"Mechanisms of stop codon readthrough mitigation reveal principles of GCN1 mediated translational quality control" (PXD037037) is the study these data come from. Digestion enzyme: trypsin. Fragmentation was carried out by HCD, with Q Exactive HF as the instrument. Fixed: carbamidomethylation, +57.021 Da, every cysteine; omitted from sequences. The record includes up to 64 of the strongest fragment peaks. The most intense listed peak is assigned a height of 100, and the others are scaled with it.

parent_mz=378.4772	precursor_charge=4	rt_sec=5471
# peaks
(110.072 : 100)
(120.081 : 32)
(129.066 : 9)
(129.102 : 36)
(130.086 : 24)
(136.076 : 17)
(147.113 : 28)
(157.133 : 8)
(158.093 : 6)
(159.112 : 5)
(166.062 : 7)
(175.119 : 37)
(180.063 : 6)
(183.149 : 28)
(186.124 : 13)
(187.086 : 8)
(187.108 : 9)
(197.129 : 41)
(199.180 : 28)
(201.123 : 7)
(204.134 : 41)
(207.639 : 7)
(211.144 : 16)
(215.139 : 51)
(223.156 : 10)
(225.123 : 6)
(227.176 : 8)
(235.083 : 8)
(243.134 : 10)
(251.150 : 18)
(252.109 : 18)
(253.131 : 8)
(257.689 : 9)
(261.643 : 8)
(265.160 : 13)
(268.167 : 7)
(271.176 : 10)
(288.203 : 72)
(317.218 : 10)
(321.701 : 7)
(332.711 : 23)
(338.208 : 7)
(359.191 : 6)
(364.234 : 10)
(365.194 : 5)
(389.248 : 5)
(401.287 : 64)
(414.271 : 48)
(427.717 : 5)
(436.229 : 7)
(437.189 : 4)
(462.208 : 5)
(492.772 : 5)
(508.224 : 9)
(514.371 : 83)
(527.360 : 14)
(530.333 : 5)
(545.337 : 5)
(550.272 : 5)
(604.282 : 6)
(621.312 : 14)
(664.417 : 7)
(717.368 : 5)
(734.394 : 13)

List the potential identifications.
* LNHNAALIHLPIGK | almost certain, 99%

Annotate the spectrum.
imm(H) at 110.072 | y1-H2O at 129.102 | y1-NH3 at 130.086 | y1 at 147.113 | y3++ at 159.112 | y2-H2O at 186.124 | y2-NH3 at 187.108 | y2 at 204.134 | y4++ at 207.639 | internal PIG at 268.167 | y3 at 317.218 | y6++ at 332.711 | b7-NH3++ at 359.191 | internal LIH at 364.234 | b3 at 365.194 | y7++ at 389.248 | y4 at 414.271 | internal NHNA at 437.189 | b4-NH3 at 462.208 | b9++ at 492.772 | y5 at 527.360 | b5 at 550.272 | b6-NH3 at 604.282 | b6 at 621.312 | y6 at 664.417 | b7-NH3 at 717.368 | b7 at 734.394

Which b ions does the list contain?
b3, b5, b6, b7 and b9.